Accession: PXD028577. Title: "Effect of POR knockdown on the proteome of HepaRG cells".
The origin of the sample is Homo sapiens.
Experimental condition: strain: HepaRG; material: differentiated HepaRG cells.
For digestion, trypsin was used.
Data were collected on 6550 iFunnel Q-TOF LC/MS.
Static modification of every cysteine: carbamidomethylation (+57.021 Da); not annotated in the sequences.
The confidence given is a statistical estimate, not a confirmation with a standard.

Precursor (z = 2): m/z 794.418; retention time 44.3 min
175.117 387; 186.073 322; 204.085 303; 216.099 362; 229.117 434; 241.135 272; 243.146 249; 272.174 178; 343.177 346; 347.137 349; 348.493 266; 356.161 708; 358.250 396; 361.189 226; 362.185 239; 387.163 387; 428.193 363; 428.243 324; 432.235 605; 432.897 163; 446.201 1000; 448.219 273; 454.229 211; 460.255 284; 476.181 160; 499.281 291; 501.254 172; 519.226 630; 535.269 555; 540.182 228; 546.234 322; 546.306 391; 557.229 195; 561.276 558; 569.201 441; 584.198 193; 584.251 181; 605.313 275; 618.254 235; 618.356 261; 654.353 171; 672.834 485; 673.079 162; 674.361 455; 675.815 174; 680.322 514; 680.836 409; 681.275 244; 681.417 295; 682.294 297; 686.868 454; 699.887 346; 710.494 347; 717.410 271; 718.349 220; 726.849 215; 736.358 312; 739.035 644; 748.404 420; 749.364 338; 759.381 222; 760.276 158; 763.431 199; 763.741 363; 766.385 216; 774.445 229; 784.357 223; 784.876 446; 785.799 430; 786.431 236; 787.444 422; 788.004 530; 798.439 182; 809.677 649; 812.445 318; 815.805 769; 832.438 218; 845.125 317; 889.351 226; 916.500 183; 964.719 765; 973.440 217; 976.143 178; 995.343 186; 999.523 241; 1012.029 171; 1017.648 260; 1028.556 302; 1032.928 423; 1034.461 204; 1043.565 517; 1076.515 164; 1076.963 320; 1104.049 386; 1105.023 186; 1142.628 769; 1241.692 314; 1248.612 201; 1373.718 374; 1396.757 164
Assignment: SQMVVQQLLEAWR
How sure: very high
Modified residues: none | Molecular formula: C70H114N20O20S | Theoretical neutral mass: 1586.8239 Da | Share of listed intensity explained: 21% | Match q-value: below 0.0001 | Protein match: ATP-binding cassette sub-family C member 3 (ABCC3, O15438) | Position in protein: 249-261 | Organism: Homo sapiens
Marked peaks: y1 = 175.117; y3 = 432.235; y4 = 561.276; y5 = 674.361; y6 = 787.444; y8 = 1043.565; y9 = 1142.628; y10 = 1241.692; y11 2+ = 686.868; b2 = 216.099; b3 = 347.137; b4 = 446.201; b4-H2O = 428.193; b7-NH3 = 784.357; EAW internal = 387.163